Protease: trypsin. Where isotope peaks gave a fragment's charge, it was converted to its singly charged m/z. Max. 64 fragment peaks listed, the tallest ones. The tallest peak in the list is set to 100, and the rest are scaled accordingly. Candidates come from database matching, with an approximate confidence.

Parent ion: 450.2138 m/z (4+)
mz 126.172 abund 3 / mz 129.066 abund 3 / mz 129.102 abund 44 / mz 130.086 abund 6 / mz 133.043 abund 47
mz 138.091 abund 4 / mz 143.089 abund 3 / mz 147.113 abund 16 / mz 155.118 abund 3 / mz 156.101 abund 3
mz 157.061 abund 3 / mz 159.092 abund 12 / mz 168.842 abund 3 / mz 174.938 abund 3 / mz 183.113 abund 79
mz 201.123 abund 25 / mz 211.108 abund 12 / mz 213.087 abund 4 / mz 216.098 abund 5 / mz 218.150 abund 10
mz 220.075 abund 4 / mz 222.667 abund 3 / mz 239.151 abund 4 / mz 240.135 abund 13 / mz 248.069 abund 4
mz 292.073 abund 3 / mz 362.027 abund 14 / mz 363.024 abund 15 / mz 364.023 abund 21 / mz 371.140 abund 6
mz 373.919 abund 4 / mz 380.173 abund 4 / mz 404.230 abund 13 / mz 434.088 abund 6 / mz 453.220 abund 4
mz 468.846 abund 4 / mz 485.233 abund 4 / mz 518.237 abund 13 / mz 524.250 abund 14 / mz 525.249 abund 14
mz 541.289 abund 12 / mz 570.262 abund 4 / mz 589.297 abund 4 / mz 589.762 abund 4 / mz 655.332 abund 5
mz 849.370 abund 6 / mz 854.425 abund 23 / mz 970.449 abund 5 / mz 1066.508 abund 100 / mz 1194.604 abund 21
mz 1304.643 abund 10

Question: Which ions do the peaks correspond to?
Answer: 147.113 y1; 218.150 y2; 404.230 y3; 541.289 y4; 655.332 y5; 854.425 y7; 485.233 y8++; 1066.508 y9; 1194.604 y10; 129.102 y1-H2O; 130.086 y1-NH3; 525.249 y9-NH3++; 589.297 y10-NH3++; 1304.643 y11-H2O; 211.108 b2-H2O; 371.140 b3-H2O; 201.123 a2; 213.087 PD internal; 216.098 SQ internal; 220.075 C[+57.0215]S-CO internal; 248.069 C[+57.0215]S internal; 133.043 immonium C(cam); 159.092 immonium W

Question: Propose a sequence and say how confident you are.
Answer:
- EVC[+57.0215]SQKPDAQNHWAK (very high, 99%)

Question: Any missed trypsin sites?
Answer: The peptide contains none.

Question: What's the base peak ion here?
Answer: The peak at m/z 1066.508 is the ion y9, which here means the last 9 residues (PDAQNHWAK), charge 1+.

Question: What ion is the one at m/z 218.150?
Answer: At m/z 218.150 the ion is y2, which denotes the last 2 residues (AK), charge 1+.